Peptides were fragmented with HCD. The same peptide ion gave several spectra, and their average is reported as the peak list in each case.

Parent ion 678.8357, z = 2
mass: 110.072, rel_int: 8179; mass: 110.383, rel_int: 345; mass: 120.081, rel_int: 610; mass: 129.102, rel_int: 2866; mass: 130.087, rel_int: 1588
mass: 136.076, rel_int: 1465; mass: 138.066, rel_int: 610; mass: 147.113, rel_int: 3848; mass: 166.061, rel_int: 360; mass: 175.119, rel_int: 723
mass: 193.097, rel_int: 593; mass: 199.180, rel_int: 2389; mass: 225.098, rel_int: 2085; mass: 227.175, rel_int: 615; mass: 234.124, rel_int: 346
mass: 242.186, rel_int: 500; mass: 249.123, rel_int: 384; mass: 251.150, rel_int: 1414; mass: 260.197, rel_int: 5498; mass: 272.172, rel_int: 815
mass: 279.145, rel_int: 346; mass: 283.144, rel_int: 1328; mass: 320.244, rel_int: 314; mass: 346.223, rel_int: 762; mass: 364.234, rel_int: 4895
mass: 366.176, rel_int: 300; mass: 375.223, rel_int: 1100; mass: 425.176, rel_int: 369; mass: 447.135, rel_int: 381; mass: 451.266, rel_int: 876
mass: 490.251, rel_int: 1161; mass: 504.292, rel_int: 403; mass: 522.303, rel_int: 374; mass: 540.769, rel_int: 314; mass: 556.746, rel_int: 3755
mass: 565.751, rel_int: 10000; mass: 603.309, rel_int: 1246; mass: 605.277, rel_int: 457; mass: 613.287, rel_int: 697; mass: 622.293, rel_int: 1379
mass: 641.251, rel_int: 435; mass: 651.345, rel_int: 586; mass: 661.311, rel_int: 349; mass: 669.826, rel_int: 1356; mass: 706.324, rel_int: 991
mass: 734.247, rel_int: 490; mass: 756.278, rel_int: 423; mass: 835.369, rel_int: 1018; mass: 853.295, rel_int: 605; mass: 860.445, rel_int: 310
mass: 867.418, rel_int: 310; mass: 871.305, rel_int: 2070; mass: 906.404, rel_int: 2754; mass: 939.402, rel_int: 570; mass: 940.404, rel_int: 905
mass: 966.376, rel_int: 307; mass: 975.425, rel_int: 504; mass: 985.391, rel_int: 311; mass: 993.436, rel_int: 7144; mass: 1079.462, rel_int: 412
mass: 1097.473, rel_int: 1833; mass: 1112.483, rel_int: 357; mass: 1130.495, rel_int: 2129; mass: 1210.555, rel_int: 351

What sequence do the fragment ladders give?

Precursor m/z = 678.8357, charge = 2+, neutral mass = 1355.657 Da.

With water plus a proton (19.018) as the starting point, the y ladder from the C-terminus reads:
y1 147.113: +128.095 = K
y2 260.197: +113.084 = L/I
y3 375.223: +115.026 = D
y4 490.251: +115.028 = D
y5 605.277: +115.026 = D
y6 706.324: +101.047 = T
y7 835.369: +129.045 = E
y8 906.404: +71.035 = A
y9 993.436: +87.032 = S
y10 1130.495: +137.059 = H
MH+ exceeds the last y ion by 226.17, corresponding to a mass that would fit L/I + L/I

b series from the N-terminal end, starting value H+ (1.007):
b2 227.175: +226.168 = a mass that would fit L/I + L/I
b3 364.234: +137.059 = H
b4 451.266: +87.032 = S
b5 522.303: +71.037 = A
b6 651.345: +129.042 = E
b8 867.418: +216.073 = possibly D + T, or E + S
b10 1097.473: +230.055 = a mass that would fit D + D
b11 1210.555: +113.082 = L/I
The whole peptide (MH+ - H2O) lies 128.10 above the last b ion, matching K

Reading, N- to C-terminus: <226.168>HSAETDDDLK (unresolved stretches are given as masses). Read L as L or I.

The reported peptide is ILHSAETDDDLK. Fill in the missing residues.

226.168 = IL (calculated 226.168)
Its calculated mass is 1355.657 Da, and the precursor gives 1355.657.

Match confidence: very strong
Identified fragments:
* 110.072 = immonium H
* 129.102 = y_1-H2O+
* 130.087 = y_1-NH3+
* 147.113 = y_1+
* 199.180 = a_2+
* 225.098 = internal HS
* 227.175 = b_2+
* 242.186 = y_2-H2O+
* 251.150 = internal LH
* 260.197 = y_2+
* 346.223 = b_3-H2O+
* 364.234 = b_3+
* 375.223 = y_3+
* 425.176 = internal HSAE
* 447.135 = internal TDDD
* 451.266 = b_4+
* 490.251 = y_4+
* 504.292 = b_5-H2O+
* 522.303 = b_5+
* 556.746 = y_10-H2O++
* 565.751 = y_10++
* 605.277 = y_5+
* 613.287 = y_11-H2O++
* 622.293 = y_11++
* 651.345 = b_6+
* 669.826 = prec-H2O++
* 706.324 = y_6+
* 835.369 = y_7+
* 867.418 = b_8+
* 906.404 = y_8+
* 975.425 = y_9-H2O+
* 993.436 = y_9+
* 1079.462 = b_10-H2O+
* 1097.473 = b_10+
* 1112.483 = y_10-H2O+
* 1130.495 = y_10+
* 1210.555 = b_11+